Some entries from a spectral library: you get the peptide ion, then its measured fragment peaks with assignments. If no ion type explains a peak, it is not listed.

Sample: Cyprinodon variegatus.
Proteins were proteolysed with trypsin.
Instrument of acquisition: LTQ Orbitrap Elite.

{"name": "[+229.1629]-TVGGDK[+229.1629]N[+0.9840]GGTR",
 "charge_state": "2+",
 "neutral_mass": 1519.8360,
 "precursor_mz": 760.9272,
 "ions": [[390.210,100.0,"y4"],[1520.844,31.5,"p"],[230.170,31.1,"whole tag"],[862.494,28.5,"y6"],[659.355,12.5,"b5"],[566.325,10.1,"b7++"],[175.119,10.0,"y1"],[331.218,9.8,"b1"],[1131.642,9.6,"b7"],[505.237,7.8,"y5"],[303.223,6.8,"a1"],[487.228,4.9,"y5-H2O"],[430.286,3.8,"b2"],[373.185,3.7,"y4-NH3"],[488.211,3.6,"y5-NH3"],[1091.567,3.6,"y9"]]}
Confidence: near certain, 99%

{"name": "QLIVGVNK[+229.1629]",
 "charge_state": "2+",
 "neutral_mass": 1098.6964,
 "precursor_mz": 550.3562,
 "ions": [[214.155,100.0,"a2"],[646.408,70.0,"y4"],[490.318,47.2,"y2"],[230.170,46.0,"whole tag"],[242.150,43.3,"b2"],[745.477,38.1,"y5"],[224.139,33.7,"b2-H2O"],[376.276,20.6,"y1"],[355.234,14.6,"b3"],[589.387,12.7,"y3"],[858.561,11.7,"y6"],[185.165,8.6,"int IV-CO"],[337.223,8.3,"b3-H2O"],[225.124,7.8,"b2-NH3"],[338.208,7.4,"b3-NH3"],[101.071,7.2,"a1"],[270.181,4.9,"int IVG"],[157.097,4.2,"int VG"],[199.181,4.0,"int LI-CO"],[473.293,3.5,"y2-NH3"],[227.175,3.3,"int LI"],[629.381,3.2,"y4-NH3"],[213.160,2.9,"int IV"]]}
Confidence: near certain, 99%

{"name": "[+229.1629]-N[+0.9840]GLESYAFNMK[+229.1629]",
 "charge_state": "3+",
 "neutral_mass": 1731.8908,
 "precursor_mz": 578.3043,
 "ions": [[136.076,100.0,"imm Y"],[120.081,63.8,"imm F"],[731.377,59.5,"b5"],[621.360,45.7,"y3"],[713.365,45.2,"b5-H2O"],[515.303,44.4,"b3"],[376.276,41.0,"y1"],[644.344,40.6,"b4"],[230.170,35.9,"whole tag"],[507.317,32.1,"y2"],[866.445,27.4,"a6"],[894.438,26.2,"b6"],[345.197,25.7,"b1"],[703.382,21.4,"a5"],[768.427,18.6,"y4"],[604.333,14.8,"y3-NH3"],[402.220,14.7,"b2"],[616.352,13.5,"a4"],[487.308,8.4,"a3"]]}
Confidence: near certain, 99%